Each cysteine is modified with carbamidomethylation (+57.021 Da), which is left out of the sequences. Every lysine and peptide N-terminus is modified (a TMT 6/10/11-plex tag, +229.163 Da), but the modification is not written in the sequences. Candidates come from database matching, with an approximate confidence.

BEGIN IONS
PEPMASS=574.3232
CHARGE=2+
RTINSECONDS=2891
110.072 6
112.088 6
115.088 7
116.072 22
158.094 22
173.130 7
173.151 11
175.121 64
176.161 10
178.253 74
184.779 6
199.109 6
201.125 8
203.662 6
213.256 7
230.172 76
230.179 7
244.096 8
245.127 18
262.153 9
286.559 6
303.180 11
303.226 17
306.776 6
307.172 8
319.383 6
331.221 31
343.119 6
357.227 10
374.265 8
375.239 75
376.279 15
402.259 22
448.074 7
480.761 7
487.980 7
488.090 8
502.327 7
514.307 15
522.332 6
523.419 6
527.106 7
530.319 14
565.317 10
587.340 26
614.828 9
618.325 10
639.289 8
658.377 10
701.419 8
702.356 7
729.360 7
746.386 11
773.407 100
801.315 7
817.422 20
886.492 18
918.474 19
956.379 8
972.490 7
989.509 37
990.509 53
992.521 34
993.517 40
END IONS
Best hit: TAQGADLSR
Certainty: very strong
Chemical formula: C44[13C]4H83N14[15N]O17
Precursor error: +10.7 ppm
Intensity explained: 54%
Source protein: Vitamin B12 dependent methionine synthase activation region (Dhaf_3878, B8FSA6)
Location: 21-29
Organism: Desulfitobacterium hafniense
Termini: one end was not made by the enzyme
Order not fixed by the main ion series: none
Peaks accounted for: 112.088 imm R-NH3; 158.094 y1-NH3; 173.130 internal LS-CO; 175.121 y1; 201.125 internal LS; 230.172 whole tag; 244.096 internal GAD; 245.127 y2-NH3; 262.153 y2; 303.226 a1; 331.221 b1; 357.227 y3-H2O; 374.265 a2; 375.239 y3; 402.259 b2; 502.327 a3; 530.319 b3; 565.317 parent-H2O 2+; 587.340 b4; 618.325 y6; 658.377 b5; 729.360 y7-NH3; 746.386 y7; 773.407 b6; 817.422 y8; 886.492 b7

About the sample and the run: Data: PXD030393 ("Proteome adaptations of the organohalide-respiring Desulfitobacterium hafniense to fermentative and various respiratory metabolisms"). In terms of species, the sample is from Desulfitobacterium hafniense DCB-2. Experimental condition: strain: DCB-2; material: cells; extract: OFF-Gel peptide fraction; fraction: 06. Proteins were cut into peptides with trypsin. Measured on Orbitrap Fusion Lumos (HCD).